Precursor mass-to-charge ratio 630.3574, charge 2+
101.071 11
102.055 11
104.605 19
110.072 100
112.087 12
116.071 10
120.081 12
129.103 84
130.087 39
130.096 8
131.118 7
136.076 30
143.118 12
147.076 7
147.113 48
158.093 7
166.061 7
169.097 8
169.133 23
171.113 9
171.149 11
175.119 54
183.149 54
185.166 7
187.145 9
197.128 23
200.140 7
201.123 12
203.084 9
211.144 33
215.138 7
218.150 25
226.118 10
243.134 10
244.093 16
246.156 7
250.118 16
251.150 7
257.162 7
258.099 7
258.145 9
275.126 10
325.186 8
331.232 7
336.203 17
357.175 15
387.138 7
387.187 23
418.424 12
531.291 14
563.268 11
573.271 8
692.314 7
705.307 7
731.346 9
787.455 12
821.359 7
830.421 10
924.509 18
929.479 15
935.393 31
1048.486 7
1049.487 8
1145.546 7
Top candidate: VVHHLDEVLAK - near certain, 99%
Modified residues: none; Elemental formula: C57H94N16O16; Backbone bonds with an ion: 7 of 10; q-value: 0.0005; Species: Bordetella bronchiseptica; Observed mass: 1258.700 Da; Residues whose order the peaks leave open: L5-E7
Peaks accounted for: 102.055 (Imm-E) | 110.072 (Imm-H) | 129.103 (y1-18) | 130.087 (y1-17) | 147.113 (y1) | 171.149 (a2) | 200.140 (y2-18) | 201.123 (y2-17) | 218.150 (y2) | 331.232 (y3) | 336.203 (b3) | 531.291 (y9^2+) | 787.455 (y7) | 830.421 (b7) | 924.509 (y8) | 929.479 (b8)
Probably mixed in: IPINEEGTEEK (2+, m/z 629.81): 211.144 (b2) | 563.268 (y5) | 692.314 (y6) | 935.393 (y8) | 1048.486 (y9)

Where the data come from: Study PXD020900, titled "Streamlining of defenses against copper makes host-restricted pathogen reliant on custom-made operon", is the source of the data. Sample: Bordetella bronchiseptica. Sample conditions: material: cells; medium: Stainer-Scholte medium. Cleavage enzyme: trypsin. The mass spectrometer was Q Exactive.